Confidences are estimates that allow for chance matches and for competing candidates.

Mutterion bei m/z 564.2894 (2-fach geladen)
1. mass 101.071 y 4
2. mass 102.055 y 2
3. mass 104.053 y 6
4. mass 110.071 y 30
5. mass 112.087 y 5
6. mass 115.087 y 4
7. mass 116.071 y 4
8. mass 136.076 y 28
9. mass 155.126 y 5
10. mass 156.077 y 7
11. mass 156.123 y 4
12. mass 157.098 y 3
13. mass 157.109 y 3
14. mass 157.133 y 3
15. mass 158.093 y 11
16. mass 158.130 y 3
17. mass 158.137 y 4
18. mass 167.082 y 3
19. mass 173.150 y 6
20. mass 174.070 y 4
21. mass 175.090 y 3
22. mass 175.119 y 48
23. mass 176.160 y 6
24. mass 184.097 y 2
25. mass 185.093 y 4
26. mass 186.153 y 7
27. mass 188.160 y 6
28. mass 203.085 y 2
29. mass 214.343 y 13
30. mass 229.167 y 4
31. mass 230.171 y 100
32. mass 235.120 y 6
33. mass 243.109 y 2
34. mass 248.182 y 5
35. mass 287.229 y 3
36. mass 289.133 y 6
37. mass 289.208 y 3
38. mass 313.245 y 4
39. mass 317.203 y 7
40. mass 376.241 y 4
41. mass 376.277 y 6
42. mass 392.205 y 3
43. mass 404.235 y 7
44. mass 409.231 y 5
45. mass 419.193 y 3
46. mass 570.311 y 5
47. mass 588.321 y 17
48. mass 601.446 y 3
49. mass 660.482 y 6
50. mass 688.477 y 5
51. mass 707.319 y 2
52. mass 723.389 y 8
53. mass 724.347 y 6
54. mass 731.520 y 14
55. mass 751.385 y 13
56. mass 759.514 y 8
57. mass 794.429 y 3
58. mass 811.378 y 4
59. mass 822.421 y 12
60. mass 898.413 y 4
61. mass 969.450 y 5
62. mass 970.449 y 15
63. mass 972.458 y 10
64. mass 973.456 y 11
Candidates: {"[TMT6plex]-SSPSYAMR": 0.98}
Elemental formula: C45[13C]4H79N12[15N]O15S
Theoretical neutral mass: 1126.5644 Da
Mass error: -0.1 ppm
Explained intensity: 55%
Bond coverage: 6 of 7
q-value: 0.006
Taxon: Homo sapiens
Order not shown by the fragments: P3-S4
Peak annotations:
1. mass 101.071 y 4 annotation n/a
2. mass 102.055 y 2 annotation n/a
3. mass 104.053 y 6 annotation imm. M
4. mass 110.071 y 30 annotation n/a
5. mass 112.087 y 5 annotation imm. R-NH3
6. mass 115.087 y 4 annotation n/a
7. mass 116.071 y 4 annotation n/a
8. mass 136.076 y 28 annotation imm. Y
9. mass 155.126 y 5 annotation n/a
10. mass 156.077 y 7 annotation n/a
11. mass 156.123 y 4 annotation n/a
12. mass 157.098 y 3 annotation n/a
13. mass 157.109 y 3 annotation y1-H2O+
14. mass 157.133 y 3 annotation n/a
15. mass 158.093 y 11 annotation y1-NH3+
16. mass 158.130 y 3 annotation n/a
17. mass 158.137 y 4 annotation n/a
18. mass 167.082 y 3 annotation n/a
19. mass 173.150 y 6 annotation n/a
20. mass 174.070 y 4 annotation n/a
21. mass 175.090 y 3 annotation n/a
22. mass 175.119 y 48 annotation y1+
23. mass 176.160 y 6 annotation n/a
24. mass 184.097 y 2 annotation n/a
25. mass 185.093 y 4 annotation n/a
26. mass 186.153 y 7 annotation n/a
27. mass 188.160 y 6 annotation n/a
28. mass 203.085 y 2 annotation n/a
29. mass 214.343 y 13 annotation n/a
30. mass 229.167 y 4 annotation n/a
31. mass 230.171 y 100 annotation cleaved tag
32. mass 235.120 y 6 annotation n/a
33. mass 243.109 y 2 annotation n/a
34. mass 248.182 y 5 annotation n/a
35. mass 287.229 y 3 annotation n/a
36. mass 289.133 y 6 annotation y2-NH3+
37. mass 289.208 y 3 annotation a1+
38. mass 313.245 y 4 annotation n/a
39. mass 317.203 y 7 annotation b1+
40. mass 376.241 y 4 annotation a2+
41. mass 376.277 y 6 annotation n/a
42. mass 392.205 y 3 annotation n/a
43. mass 404.235 y 7 annotation b2+
44. mass 409.231 y 5 annotation n/a
45. mass 419.193 y 3 annotation PSYA internal
46. mass 570.311 y 5 annotation b4-H2O+
47. mass 588.321 y 17 annotation b4+
48. mass 601.446 y 3 annotation n/a
49. mass 660.482 y 6 annotation n/a
50. mass 688.477 y 5 annotation n/a
51. mass 707.319 y 2 annotation y6-NH3+
52. mass 723.389 y 8 annotation a5+
53. mass 724.347 y 6 annotation y6+
54. mass 731.520 y 14 annotation n/a
55. mass 751.385 y 13 annotation b5+
56. mass 759.514 y 8 annotation n/a
57. mass 794.429 y 3 annotation a6+
58. mass 811.378 y 4 annotation y7+
59. mass 822.421 y 12 annotation b6+
60. mass 898.413 y 4 annotation n/a
61. mass 969.450 y 5 annotation n/a
62. mass 970.449 y 15 annotation n/a
63. mass 972.458 y 10 annotation n/a
64. mass 973.456 y 11 annotation n/a

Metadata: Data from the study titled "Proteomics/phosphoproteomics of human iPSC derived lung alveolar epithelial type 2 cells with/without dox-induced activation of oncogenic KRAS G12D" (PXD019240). This one is from Homo sapiens. Conditions of this sample: strain: iPSC line with NKX2-1 GFP and SFTPC tdTomato reporters; material: iPSC-derived alveolar epithelial type 2 cells; genotype: doxycycline-inducible KRAS G12D in AAVS1; extract: whole proteome; tmt mix: doxycycline vs vehicle. The proteins underwent trypsin digestion. Data were collected on Q Exactive HF-X. Multiply charged fragments may be listed at their singly charged m/z, since the data were charge-deconvoluted.